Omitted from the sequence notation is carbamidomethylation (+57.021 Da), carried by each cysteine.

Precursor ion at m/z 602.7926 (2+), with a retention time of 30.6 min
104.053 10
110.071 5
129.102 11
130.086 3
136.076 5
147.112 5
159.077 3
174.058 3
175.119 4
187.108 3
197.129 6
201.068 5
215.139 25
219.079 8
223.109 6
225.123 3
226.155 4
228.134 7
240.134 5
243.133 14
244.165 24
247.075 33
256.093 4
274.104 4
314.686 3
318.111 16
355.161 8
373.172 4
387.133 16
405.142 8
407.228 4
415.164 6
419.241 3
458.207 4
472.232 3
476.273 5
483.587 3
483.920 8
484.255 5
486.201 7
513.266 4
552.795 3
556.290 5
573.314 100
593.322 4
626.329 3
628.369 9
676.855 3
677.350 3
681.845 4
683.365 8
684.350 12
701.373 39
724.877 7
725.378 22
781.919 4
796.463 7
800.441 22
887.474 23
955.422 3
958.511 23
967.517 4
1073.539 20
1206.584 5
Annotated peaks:
* 573.314 = y5
* 701.373 = y6
* 247.075 = b2
* 958.511 = y9
* 887.474 = y8
* 800.441 = y7
* 1073.539 = y10
* 387.133 = b4-H2O
* 318.111 = b3
* 684.350 = y6-NH3
* 104.053 = immonium M
* 405.142 = b4
* 219.079 = a2
* 486.201 = b5-H2O
* 228.134 = internal VQ
* 556.290 = y5-NH3
* 274.104 = internal DAS
* 256.093 = internal DAS-H2O
* 373.172 = internal DASV
* 175.119 = y1
* 187.108 = internal SV
* 419.241 = y3
* 159.077 = internal AS
Best candidate: MDASVQPGPFR, probability 0.99
Elemental formula: C52H81N15O16S; Precursor mass error: +0.0 ppm; Matched intensity: 59%; Residues whose order the peaks leave open: P7-G8, P9-F10

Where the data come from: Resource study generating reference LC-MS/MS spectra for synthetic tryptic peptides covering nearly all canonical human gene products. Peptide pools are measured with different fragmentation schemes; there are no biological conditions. Sample details: run type: standard. The fragments were produced by HCD. Sample: chemically synthesised peptides.